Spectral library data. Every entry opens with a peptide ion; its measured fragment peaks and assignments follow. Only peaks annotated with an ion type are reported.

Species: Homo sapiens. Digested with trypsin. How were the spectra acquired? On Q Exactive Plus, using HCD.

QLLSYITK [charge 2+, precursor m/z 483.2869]
86.097  100 immonium L/I
129.102  21 y1-18
248.160  18 y2
84.081  18 immonium K-17
611.337  14 y5
147.113  14 y1
724.419  11 y6
214.154  10 a2
130.086  9 y1-17
84.045  8 immonium Q-17
224.139  7 b2-18
136.075  7 immonium Y
74.060  6 immonium T
361.244  6 y3
101.071  6 a1
524.307  6 y4
587.313  4 b5-18
364.184  4 int LSY
201.123  4 int LS
173.128  4 int LS-28
230.149  2 y2-18
225.123  2 b2-17
700.396  2 b6-18
242.149  2 b2
251.102  1 int SY
346.178  1 int LSY-18
338.208  1 b3-17
223.107  1 int SY-28
101.108  1 immonium K
Certainty: 99%

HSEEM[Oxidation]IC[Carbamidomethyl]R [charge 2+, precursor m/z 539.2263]
110.071  100 immonium H
507.226  39 precursor-64^2
876.390  22 y7-64
530.222  19 precursor-18^2
225.097  19 b2
940.375  9 y7
175.119  5 y1
724.310  3 y5
318.119  3 y2-17
197.103  3 a2
Certainty: 99%

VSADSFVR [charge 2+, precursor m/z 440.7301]
72.081  100 immonium V
781.383  31 y7
694.352  27 y6
159.113  22 a2
508.288  17 y4
187.108  15 b2
623.314  13 y5
175.119  9 y1
169.097  7 b2-18
120.081  7 immonium F
159.077  5 int SA
240.134  4 b3-18
131.081  4 int SA-28
421.254  3 y3
763.368  2 y7-18
88.040  2 immonium D
274.103  1 int SAD
Certainty: 99%

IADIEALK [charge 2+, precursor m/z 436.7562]
86.097  100 immonium L/I
157.133  29 a2
688.388  21 y6
759.422  15 y7
185.128  14 b2
429.195  7 int ADIE
260.197  6 y2
331.234  5 y3
147.112  5 y1
573.360  4 y5
129.102  4 y1-18
84.081  4 immonium K-17
358.160  4 int DIE
300.154  3 b3
130.086  3 y1-17
201.122  2 int DI-28
102.055  2 immonium E
460.276  2 y4
229.118  1 int DI
243.133  1 int IE
314.170  1 int IEA
187.071  1 int AD
84.045  1 immonium E-18
Certainty: 95%

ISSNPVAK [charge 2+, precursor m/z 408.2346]
86.097  100 immonium L/I
72.081  18 immonium V
129.102  14 y1-18
702.375  9 y7
84.081  9 immonium K-17
173.128  9 a2
201.123  8 b2
70.066  7 immonium P
615.342  6 y6
414.269  6 y4
147.113  6 y1
60.045  2 immonium S
130.086  1 y1-17
218.149  1 y2
Certainty: 99%